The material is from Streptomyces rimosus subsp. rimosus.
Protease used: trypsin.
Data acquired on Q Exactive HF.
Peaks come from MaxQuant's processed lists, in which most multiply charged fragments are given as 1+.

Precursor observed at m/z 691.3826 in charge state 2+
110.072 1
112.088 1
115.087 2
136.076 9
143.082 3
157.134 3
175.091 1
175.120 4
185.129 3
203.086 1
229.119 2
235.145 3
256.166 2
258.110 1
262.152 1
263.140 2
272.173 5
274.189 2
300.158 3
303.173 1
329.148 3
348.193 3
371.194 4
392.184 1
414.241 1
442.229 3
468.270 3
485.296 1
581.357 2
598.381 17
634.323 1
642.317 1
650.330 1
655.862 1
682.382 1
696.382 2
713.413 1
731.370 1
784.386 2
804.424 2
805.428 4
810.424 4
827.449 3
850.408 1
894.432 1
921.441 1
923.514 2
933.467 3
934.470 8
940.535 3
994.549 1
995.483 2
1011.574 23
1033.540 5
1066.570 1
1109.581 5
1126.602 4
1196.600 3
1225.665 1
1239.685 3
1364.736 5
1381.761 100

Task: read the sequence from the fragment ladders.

Given a precursor m/z of 691.3826 and a charge of 2+, the neutral mass equals 1380.751 Da.

y series read C-terminus first; origin at water plus a proton (19.018):
y1 175.120: +156.102 = R
y2 272.173: +97.053 = P
y4 485.296: +213.123 = tentatively G + R, or N + V, order unknown
y5 598.381: +113.085 = L/I
y6 713.413: +115.032 = D
y7 827.449: +114.036 = N
y8 940.535: +113.086 = L/I
y9 1011.574: +71.039 = A
y10 1126.602: +115.028 = D
y11 1239.685: +113.083 = L/I
Intact peptide (MH+) less the final y ion: 142.07 = tentatively A + A

The b series is read from the N-terminus and starts from a proton (1.007):
b2 143.082: +142.075 = tentatively A + A
b3 256.166: +113.084 = L/I
b4 371.194: +115.028 = D
b5 442.229: +71.035 = A
b(n) 784.386: +342.157 = an unread stretch

Partial sequence: [gap 142.075]LDALNDL[gap 213.123]PR. L stands for leucine or isoleucine, which have the same mass.

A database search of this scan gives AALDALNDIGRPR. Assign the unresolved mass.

142.075 Da is AA, whose residues add up to 142.074.
213.123 Da is GR, whose residues add up to 213.123.
Its calculated mass is 1380.747 Da, and the precursor gives 1380.751.

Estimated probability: 0.99
Annotation:
175.120  y_1
272.173  y_2
485.296  y_4
598.381  y_5
713.413  y_6
827.449  y_7
940.535  y_8
1011.574  y_9
1126.602  y_10
1239.685  y_11
655.862  y_12(2+)
143.082  b_2
256.166  b_3
371.194  b_4
442.229  b_5
784.386  b_8
468.270  y_4-NH3
581.357  y_5-NH3
696.382  y_6-NH3
810.424  y_7-NH3
923.514  y_8-NH3
994.549  y_9-NH3
1109.581  y_10-NH3
115.087  a_2
682.382  precursor-H2O(2+)
1381.761  precursor
300.158  internal-ALD
112.088  imm R-NH3